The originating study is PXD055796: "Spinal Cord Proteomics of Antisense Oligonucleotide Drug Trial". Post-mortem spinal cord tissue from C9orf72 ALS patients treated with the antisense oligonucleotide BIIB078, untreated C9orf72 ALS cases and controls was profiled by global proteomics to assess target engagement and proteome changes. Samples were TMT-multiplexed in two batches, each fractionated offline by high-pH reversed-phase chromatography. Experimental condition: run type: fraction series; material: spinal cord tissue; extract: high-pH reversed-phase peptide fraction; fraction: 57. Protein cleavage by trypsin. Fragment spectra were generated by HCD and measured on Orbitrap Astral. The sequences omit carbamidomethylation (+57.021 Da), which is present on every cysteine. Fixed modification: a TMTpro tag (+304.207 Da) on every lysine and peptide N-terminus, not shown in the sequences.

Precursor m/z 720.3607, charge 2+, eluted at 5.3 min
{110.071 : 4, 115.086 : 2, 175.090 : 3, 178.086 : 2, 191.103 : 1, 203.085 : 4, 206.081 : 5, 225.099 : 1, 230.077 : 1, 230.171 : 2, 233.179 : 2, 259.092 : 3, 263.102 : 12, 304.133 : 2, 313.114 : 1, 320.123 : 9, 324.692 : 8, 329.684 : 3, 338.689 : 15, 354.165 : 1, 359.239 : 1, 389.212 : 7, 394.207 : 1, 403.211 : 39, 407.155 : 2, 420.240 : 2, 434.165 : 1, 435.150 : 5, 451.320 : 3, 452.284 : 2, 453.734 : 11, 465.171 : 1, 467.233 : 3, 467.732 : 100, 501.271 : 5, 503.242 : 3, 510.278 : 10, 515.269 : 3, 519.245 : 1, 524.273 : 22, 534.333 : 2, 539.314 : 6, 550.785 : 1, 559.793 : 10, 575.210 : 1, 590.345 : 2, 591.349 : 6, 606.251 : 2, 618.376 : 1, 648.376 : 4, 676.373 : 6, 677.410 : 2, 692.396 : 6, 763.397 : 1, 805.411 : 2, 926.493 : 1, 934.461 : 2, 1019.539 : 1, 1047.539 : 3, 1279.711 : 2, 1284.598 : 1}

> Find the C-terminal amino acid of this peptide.
Threonine [T].

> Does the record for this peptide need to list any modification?
No reportable modification.

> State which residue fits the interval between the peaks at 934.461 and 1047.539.
The gap comes to 113.078. The residue that fits is leucine or isoleucine (L/I), residue mass 113.084.

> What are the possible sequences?
#1 FSHEEIAMAT - 99%

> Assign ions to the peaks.
imm. H: 110.071
int. AM-CO: 175.090
y2: 191.103
int. AM: 203.085
int. SH: 225.099
int. EE: 259.092
y3-H2O: 304.133
b1: 452.284
b5++: 467.732
b6-H2O++: 515.269
b6++: 524.273
b2: 539.314
b7-H2O++: 550.785
b7++: 559.793
a3: 648.376
b3: 676.373
b4: 805.411
b5: 934.461
b6: 1047.539

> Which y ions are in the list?
y2.

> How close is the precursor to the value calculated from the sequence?
The theoretical m/z is 720.3616, which gives an error of -1.3 ppm.